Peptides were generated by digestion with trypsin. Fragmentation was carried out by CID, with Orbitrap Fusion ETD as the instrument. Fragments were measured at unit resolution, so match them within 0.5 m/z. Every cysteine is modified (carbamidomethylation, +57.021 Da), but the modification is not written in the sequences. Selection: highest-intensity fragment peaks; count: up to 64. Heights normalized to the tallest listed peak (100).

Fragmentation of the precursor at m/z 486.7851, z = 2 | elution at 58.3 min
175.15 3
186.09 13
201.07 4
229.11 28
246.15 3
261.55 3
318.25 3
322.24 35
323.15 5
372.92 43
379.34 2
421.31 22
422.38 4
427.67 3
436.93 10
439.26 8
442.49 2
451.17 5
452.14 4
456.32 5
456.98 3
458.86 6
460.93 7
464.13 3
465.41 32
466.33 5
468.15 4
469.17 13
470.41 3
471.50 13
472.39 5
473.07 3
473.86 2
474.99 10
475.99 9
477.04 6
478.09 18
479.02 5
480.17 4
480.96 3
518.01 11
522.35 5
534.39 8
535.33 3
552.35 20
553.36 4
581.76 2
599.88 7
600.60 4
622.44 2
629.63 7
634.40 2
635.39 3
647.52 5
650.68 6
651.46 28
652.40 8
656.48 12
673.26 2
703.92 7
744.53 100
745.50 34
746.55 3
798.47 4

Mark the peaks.
y6 744.53 | y6²⁺ 372.92 | y2 322.24 | y6 M+1 745.50 | b2 229.11 | b6 651.46 | y3 421.31 | b5 552.35 | precursor-H2O²⁺ 478.09 | y7²⁺ 436.93 | b6 M+1 652.40 | b4 439.26 | y5 647.52 | b5 M+1 553.36 | b7 798.47 | y3 M+1 422.38 | a2 201.07 | y1 175.15 | b6-NH3 634.40

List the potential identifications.
(carb)-GQPLLVFR (prob. 85%)

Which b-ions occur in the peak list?
b2, b4, b5, b6 and b7.

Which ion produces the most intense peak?
m/z 744.53 is labelled y6, which refers to the last 6 residues (PLLVFR), charge 1+.

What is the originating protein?
D-3-phosphoglycerate dehydrogenase (Phgdh, Q61753), residues 462 to 469.

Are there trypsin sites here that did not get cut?
No site was missed.